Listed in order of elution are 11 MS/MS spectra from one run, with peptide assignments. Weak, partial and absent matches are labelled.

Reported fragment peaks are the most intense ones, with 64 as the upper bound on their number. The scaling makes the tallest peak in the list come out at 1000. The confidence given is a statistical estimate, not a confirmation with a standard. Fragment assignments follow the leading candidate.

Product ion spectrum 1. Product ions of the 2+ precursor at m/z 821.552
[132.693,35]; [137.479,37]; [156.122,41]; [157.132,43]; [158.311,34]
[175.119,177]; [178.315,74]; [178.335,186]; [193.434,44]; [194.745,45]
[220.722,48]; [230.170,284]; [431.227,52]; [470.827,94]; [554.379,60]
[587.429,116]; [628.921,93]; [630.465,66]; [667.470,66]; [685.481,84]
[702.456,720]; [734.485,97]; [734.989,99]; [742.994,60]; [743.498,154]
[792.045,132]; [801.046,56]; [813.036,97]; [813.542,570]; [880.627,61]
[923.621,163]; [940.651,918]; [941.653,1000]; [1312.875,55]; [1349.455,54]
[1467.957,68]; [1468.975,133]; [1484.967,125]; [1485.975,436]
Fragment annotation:
mz,ion
175.119,y1+ +R
940.651,y6+
470.827,y6++
587.429,b1+ +[TMT6plex]-K[TMT6plex]
702.456,b2+ +D
923.621,y6-NH3+
813.036,precursor-NH3++
667.470,PVK[TMT6plex]I internal
230.170,whole tag
941.653,y6+ M+1
First choice: [TMT6plex]-K[TMT6plex]DPVK[TMT6plex]IVR
Chance of being right: 75%
Close rivals: none found

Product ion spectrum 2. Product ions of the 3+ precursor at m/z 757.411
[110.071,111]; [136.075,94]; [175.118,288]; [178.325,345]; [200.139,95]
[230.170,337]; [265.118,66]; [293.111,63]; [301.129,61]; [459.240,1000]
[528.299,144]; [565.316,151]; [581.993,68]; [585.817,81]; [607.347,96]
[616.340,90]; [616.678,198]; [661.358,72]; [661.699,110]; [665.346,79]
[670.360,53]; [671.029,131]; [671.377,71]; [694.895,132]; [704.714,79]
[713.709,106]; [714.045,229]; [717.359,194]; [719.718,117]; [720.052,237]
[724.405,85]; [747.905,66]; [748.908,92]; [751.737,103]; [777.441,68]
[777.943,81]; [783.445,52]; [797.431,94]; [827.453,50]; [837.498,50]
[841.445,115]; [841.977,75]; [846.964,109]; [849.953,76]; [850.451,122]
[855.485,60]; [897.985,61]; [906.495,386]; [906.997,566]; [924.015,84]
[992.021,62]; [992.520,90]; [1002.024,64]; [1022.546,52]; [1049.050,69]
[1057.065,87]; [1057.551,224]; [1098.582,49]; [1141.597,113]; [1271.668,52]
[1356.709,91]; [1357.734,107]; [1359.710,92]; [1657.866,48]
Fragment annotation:
mz,ion
1141.597,y9+
906.495,y13++
992.520,y15++ +GD
459.240,b3+ +[TMT6plex]-GGD
565.316,b7++
855.485,b12++
924.015,b13++ +H
897.985,y13-NH3++
747.905,b10-NH3++
797.431,b11-NH3++
846.964,b12-NH3++
751.737,precursor-NH3+++
110.071,Imm-H
136.075,Imm-Y
230.170,whole tag
906.997,y13++ M+1
First choice: [TMT6plex]-GGDPSK[TMT6plex]EPERVVHYEI
Chance of being right: 90%
Close rivals: none found
Calculated mass: 2269.2108 Da
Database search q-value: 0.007
Order not shown by the fragments: G2-D3, P4-E7, P8-V12, Y14-I16

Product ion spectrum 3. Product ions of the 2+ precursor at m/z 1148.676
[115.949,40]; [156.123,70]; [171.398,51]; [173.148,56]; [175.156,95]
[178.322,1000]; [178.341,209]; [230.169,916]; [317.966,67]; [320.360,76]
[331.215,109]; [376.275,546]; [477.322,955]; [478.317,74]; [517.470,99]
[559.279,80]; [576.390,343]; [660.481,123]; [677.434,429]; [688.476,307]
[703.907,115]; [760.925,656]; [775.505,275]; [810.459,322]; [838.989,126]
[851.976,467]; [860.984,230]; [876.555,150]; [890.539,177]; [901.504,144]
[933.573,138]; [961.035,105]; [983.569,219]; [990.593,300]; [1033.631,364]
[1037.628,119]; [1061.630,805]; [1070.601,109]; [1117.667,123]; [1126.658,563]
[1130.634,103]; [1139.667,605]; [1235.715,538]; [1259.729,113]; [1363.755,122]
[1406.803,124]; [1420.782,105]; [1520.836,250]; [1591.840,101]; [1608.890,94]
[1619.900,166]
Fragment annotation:
mz,ion
376.275,y1+ +K[TMT6plex]
477.322,y2+ +T
576.390,y3+ +V
677.434,y4+ +T
890.539,y6+ +NV
1037.628,y7+ +F
1235.715,y9+ +PT
1363.755,y11+ +GA
1420.782,y12+ +G
1608.890,y14+ +ST
983.569,y15++ +K[TMT6plex]
331.215,b1+ +[TMT6plex]-T
688.476,b2+ +K[TMT6plex]
775.505,b3+ +S
876.555,b4+ +T
933.573,b5+ +G
990.593,b6+ +G
1061.630,b7+ +A
1259.729,b9+ +PT
1406.803,b10+ +F
703.907,b10++
1520.836,b11+ +N
760.925,b11++
1619.900,b12+ +V
810.459,b12++
860.984,b13++ +T
961.035,b15++ +VT
1591.840,y14-NH3+
851.976,b13-H2O++
901.504,b14-H2O++
660.481,a2+
1033.631,a7+
1139.667,precursor-H2O++
230.169,whole tag
First choice: [TMT6plex]-TK[TMT6plex]STGGAPTFNVTVTK[TMT6plex]
Chance of being right: 99%
Close rivals: none found
Calculated mass: 2295.3407 Da
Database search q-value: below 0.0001
Order not shown by the fragments: P8-T9

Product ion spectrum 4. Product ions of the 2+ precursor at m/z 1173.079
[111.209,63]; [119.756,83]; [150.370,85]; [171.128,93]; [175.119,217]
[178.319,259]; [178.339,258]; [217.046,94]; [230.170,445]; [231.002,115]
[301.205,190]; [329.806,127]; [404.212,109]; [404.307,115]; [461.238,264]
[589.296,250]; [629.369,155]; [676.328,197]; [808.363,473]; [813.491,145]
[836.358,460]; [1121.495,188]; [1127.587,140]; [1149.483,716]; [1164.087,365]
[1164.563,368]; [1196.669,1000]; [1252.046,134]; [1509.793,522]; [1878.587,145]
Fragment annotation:
mz,ion
175.119,y1+ +R
629.369,y6+
813.491,y8+ +AL
1196.669,y12+
1509.793,y15+ +PSE
301.205,b1+ +[TMT6plex]-A
461.238,b2+ +C[Carbamidomethyl]
589.296,b3+ +Q
676.328,b4+ +S
836.358,b5+ +C[Carbamidomethyl]
1149.483,b8+ +PSE
808.363,a5+
1121.495,a8+
1164.087,precursor-H2O++
1164.563,precursor-NH3++
230.170,whole tag
First choice: [TMT6plex]-AC[Carbamidomethyl]QSC[Carbamidomethyl]PSEPNTAALQAALAR
Chance of being right: 90%
Close rivals: none found
Calculated mass: 2344.1467 Da
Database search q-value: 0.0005
Order not shown by the fragments: P6-E8, P9-A12, A13-L14, Q15-A19

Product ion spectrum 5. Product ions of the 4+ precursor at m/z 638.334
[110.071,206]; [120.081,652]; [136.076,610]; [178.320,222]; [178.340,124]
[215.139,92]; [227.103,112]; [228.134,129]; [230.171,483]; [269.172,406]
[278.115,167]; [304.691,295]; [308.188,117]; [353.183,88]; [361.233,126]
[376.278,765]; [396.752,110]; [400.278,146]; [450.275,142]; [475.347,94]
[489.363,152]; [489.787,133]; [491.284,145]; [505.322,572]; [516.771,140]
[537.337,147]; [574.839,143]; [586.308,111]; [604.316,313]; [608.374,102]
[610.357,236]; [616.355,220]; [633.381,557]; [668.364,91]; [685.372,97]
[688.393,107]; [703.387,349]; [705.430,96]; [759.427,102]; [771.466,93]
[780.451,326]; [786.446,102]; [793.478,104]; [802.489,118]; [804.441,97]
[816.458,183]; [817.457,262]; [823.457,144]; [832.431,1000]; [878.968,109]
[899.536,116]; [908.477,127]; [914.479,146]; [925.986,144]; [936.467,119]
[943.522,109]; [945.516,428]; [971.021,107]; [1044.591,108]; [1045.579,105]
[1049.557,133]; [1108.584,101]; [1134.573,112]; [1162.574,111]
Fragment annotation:
mz,ion
376.278,y1+ +K[TMT6plex]
505.322,y2+ +E
633.381,y3+ +Q
780.451,y4+ +F
943.522,y5+ +Y
604.316,b4+
703.387,b5+ +V
832.431,b6+ +E
945.516,b7+ +I
1108.584,b8+ +Y
616.355,y3-NH3+
308.188,y3-H2O++
586.308,b4-H2O+
685.372,b5-H2O+
804.441,a6+
228.134,NL internal
278.115,YN internal
120.081,Imm-F
136.076,Imm-Y
230.171,whole tag
First choice: [TMT6plex]-TDGTVEIYNLSANYFQEK[TMT6plex]
Chance of being right: 99%
Close rivals: none found
Calculated mass: 2549.3055 Da
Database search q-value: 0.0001
Order not shown by the fragments: T1-T4, N9-N13

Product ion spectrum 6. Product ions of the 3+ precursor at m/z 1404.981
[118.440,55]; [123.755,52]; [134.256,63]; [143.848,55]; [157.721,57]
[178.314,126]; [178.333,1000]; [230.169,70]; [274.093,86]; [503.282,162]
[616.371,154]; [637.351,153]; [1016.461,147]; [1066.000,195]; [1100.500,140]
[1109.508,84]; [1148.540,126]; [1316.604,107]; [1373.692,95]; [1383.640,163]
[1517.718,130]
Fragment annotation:
mz,ion
637.351,y5+
503.282,b3+ +[TMT6plex]-MAA
616.371,b4+ +I
1016.461,b17++
1066.000,b18++ +V
1109.508,b19++ +S
1316.604,b23++
1100.500,b19-H2O++
1383.640,precursor-CH4SO+++
230.169,whole tag
First choice: [TMT6plex]-MAAISESNINLC[Carbamidomethyl]GSHC[Carbamidomethyl]GVSIGEDGPSQM[Oxidation]ALEDLAMFR
Chance of being right: 55%
Close rivals: [TMT6plex]-MAAISESNINLC[Carbamidomethyl]GSHC[Carbamidomethyl]GVSIGEDGPSQMALEDLAM[Oxidation]FR (5%)
The fragments leave the site open.

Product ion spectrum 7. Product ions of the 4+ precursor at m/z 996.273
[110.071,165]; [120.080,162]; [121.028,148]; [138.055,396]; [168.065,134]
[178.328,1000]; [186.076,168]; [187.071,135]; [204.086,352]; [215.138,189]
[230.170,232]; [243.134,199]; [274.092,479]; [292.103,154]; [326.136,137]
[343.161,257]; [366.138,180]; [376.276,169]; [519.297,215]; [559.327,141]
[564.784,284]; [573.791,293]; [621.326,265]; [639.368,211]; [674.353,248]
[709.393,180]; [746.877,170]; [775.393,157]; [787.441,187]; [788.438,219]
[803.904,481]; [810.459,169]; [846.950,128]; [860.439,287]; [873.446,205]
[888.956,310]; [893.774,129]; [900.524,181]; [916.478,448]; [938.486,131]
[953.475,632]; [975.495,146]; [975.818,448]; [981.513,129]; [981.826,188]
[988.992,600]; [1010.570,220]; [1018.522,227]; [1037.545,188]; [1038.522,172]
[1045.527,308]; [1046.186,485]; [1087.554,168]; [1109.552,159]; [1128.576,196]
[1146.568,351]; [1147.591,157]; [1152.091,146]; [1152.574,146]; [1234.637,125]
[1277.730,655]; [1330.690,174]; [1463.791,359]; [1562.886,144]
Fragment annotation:
mz,ion
810.459,y7+
1010.570,y9+ +TV
1277.730,y12+ +PGI
639.368,y12++
1463.791,y14+ +GE
1562.886,y15+ +V
1109.552,y32+++
900.524,b6+
519.297,b7++ +H
746.877,b10++ +YYE
775.393,b11++ +G
803.904,b12++ +G
860.439,b13++ +I
888.956,b14++ +G
953.475,b15++ +E
988.992,b16++ +A
1038.522,b17++ +V
1152.091,b20-H2O++
110.071,Imm-H
230.170,whole tag
First choice: [TMT6plex]-ILTVEDHYYEGGIGEAVSSAVVGEPGITVTHLAVNR
Chance of being right: 90%
Close rivals: none found
Calculated mass: 3981.0687 Da
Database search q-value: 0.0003
Order not shown by the fragments: I1-V4, E5-D6, Y8-E10, S18-V21, G23-E24, P25-I27, T28-V29, T30-R36

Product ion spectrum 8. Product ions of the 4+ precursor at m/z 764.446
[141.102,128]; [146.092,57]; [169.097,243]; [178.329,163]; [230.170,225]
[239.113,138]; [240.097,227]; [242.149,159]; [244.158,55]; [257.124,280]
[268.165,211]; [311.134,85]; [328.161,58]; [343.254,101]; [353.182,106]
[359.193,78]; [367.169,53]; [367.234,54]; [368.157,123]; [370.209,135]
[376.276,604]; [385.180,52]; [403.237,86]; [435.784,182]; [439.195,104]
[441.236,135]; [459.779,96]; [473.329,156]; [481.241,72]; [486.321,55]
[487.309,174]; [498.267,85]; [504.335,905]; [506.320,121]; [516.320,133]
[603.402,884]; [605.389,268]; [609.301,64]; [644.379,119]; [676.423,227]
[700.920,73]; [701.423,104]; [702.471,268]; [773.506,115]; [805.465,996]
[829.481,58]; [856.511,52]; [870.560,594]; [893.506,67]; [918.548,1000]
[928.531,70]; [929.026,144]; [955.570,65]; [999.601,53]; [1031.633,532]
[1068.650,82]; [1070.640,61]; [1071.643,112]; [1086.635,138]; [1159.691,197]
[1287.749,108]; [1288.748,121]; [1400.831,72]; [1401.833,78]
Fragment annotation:
mz,ion
376.276,y1+ +K[TMT6plex]
504.335,y2+ +Q
603.402,y3+ +V
702.471,y4+ +V
773.506,y5+ +A
870.560,y6+ +P
435.784,y6++
999.601,y7+ +E
1086.635,y8+ +S
343.254,b1+ +[TMT6plex]-I
506.320,b2+ +Y
605.389,b3+ +V
676.423,b4+ +A
805.465,b5+ +E
918.548,b6+ +L
1031.633,b7+ +I
1159.691,b8+ +Q
1287.749,b9+ +Q
1400.831,b10+ +L
486.321,y2-H2O+
487.309,y2-NH3+
244.158,y2-NH3++
141.102,PA-CO internal
169.097,PA internal
242.149,IQ internal
257.124,QQ internal
268.165,PAV internal
328.161,QQA internal
367.234,PAVV internal
370.209,IQQ internal
385.180,QQQ internal
498.267,QQLQ internal
230.170,whole tag
1288.748,b9+ M+1
1401.833,b10+ M+1
First choice: [TMT6plex]-IYVAELIQQLQQQALSEPAVVQK[TMT6plex]
Chance of being right: 99%
Close rivals: none found
Calculated mass: 3053.7531 Da
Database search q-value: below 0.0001
Order not shown by the fragments: Q11-L15

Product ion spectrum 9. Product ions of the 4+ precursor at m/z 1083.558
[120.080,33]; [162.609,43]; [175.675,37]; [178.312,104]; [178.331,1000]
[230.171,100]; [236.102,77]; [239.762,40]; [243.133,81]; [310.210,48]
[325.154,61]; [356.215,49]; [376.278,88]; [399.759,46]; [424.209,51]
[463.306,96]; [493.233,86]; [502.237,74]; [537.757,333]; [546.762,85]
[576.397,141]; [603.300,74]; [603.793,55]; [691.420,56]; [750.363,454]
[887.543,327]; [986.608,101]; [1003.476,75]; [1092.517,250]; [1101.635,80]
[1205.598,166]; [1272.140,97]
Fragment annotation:
mz,ion
376.278,y1+ +K[TMT6plex]
463.306,y2+ +S
576.397,y3+ +L
691.420,y4+ +D
887.543,y6+ +PV
986.608,y7+ +V
1101.635,y8+ +D
1272.140,y20++
750.363,b5+
1092.517,b9+
1205.598,b10+ +L
1003.476,b8-H2O+
243.133,LE internal
120.080,Imm-F
230.171,whole tag
First choice: [TMT6plex]-GYQGDPSSALLELLDPEQNANFLDHYLDVPVDLSK[TMT6plex]
Chance of being right: 90%
Close rivals: none found
Calculated mass: 4330.2051 Da
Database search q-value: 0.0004
Order not shown by the fragments: G1-D5, P6-A9, L11-D15, P16-L27, P30-V31

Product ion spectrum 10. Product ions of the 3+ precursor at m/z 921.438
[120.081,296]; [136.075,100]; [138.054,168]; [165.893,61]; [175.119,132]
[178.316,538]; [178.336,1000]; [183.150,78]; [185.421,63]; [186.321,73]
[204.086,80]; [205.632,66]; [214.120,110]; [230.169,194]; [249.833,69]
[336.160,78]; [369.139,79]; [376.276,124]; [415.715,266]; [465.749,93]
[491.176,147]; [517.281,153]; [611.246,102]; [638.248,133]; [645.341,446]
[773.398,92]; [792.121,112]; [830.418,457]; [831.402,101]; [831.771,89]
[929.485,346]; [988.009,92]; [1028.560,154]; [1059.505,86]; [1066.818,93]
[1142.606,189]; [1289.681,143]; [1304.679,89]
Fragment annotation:
mz,ion
336.160,y3+ +MSV
517.281,b3+ +[TMT6plex]-DTA
645.341,b4+ +Q
773.398,b5+ +Q
830.418,b6+ +G
929.485,b7+ +V
1028.560,b8+ +V
1142.606,b9+ +N
1289.681,b10+ +F
491.176,PYDD internal
638.248,PYDDF internal
120.081,Imm-F
136.075,Imm-Y
230.169,whole tag
First choice: [TMT6plex]-DTAQQGVVNFPYDDFIQC[Carbamidomethyl]VMSV
Chance of being right: 90%
Close rivals: none found
Calculated mass: 2761.2930 Da
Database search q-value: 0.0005
Order not shown by the fragments: D1-A3, P11-V19, M20-V22

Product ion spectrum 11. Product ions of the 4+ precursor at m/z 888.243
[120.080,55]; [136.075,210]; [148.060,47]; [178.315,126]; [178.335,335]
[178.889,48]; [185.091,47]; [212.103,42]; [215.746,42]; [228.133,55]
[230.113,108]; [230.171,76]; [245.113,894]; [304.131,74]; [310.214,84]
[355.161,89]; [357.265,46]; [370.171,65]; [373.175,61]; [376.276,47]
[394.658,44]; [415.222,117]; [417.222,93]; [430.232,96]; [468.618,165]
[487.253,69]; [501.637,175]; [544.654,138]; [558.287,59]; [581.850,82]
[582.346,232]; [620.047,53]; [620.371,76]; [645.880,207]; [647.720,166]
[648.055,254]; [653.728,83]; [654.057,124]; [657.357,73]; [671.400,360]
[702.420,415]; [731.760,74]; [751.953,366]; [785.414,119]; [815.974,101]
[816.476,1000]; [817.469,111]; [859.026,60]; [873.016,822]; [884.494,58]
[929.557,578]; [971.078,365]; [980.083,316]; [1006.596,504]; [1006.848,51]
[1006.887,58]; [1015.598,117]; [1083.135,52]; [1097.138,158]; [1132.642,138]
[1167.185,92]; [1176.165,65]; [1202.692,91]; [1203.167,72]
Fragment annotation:
mz,ion
148.060,y1+ +E
245.113,y2+ +P
373.175,y3+ +Q
581.850,b6++
645.880,b7++ +Q
702.420,b8++ +I
751.953,b9++ +V
816.476,b10++ +E
873.016,b11++ +I
929.557,b12++ +L
980.083,b13++ +T
1015.598,b14++ +A
1097.138,b15++ +Y
1132.642,b16++ +A
1176.165,b17++ +S
355.161,y3-H2O+
971.078,b13-H2O++
1006.596,b14-H2O++
1202.692,b18-H2O++
1203.167,b18-NH3++
212.103,TQ-H2O internal
228.133,QV internal
230.113,TQ internal
430.232,TTQV internal
136.075,Imm-Y
230.171,whole tag
First choice: [TMT6plex]-MTLETK[TMT6plex]QIVEILTAYASAVGIGTTQVQPE
Chance of being right: 99%
Close rivals: none found
Calculated mass: 3548.9417 Da
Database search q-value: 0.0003
Order not shown by the fragments: M1-K6, A18-V26

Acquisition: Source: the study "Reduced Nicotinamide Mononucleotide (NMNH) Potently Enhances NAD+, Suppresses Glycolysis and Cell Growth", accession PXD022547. Organism(s): Homo sapiens. Recorded for this sample: material: cultured cells. The protease here was trypsin. Instrument: Orbitrap Fusion Lumos, HCD.